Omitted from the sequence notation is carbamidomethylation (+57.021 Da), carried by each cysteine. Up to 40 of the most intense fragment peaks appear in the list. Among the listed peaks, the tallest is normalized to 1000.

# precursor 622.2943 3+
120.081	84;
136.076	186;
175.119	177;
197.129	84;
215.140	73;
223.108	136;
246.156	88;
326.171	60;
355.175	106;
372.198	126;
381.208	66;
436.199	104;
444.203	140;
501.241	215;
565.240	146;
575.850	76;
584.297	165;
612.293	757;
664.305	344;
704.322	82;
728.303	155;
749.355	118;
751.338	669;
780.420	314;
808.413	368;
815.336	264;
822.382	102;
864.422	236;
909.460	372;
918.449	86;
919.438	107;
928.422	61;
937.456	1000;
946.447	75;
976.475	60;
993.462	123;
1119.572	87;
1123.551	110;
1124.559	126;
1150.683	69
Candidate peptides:
#1 [Acetyl]-MNRPAPVEISYENM[Oxidation]R (firm)
Chemical formula: C78H125N23O26S2
Calculated mass: 1863.8608 Da
Intensity explained: 82%
Source protein: Protein tyrosine phosphatase type IVA 2 (Ptp4a2, O70274)
Protein positions: 1-15
Species: Mus musculus
Fragment annotation: b8 937.456 | b5 612.293 | y6-CH4SO 751.338 | a8 909.460 | b7 808.413 | y5-CH4SO 664.305 | a7 780.420 | y6 815.336 | y7-CH4SO 864.422 | y4-CH4SO 501.241 | Imm-Y 136.076 | y1 175.119 | a5 584.297 | y5 728.303 | y4 565.240 | b3 444.203 | y3-CH4SO 372.198 | y8-CH4SO 993.462 | b8-H2O 919.438 | b6++ 355.175 | y3 436.199 | b10-H2O 1119.572 | PV internal 197.129 | y7 928.422 | PVE internal 326.171

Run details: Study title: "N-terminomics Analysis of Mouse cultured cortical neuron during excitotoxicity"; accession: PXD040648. The sample derives from Mus musculus. The sample: strain: C57BL/6; material: primary cortical neurons (embryonic, 7 days in vitro); medium: neurobasal medium with B27; extract: N-terminal peptide enrichment (TAILS); fraction: fraction 1. Proteins were cut into peptides with trypsin. Mass spectrometer LTQ Orbitrap, fragmentation HCD.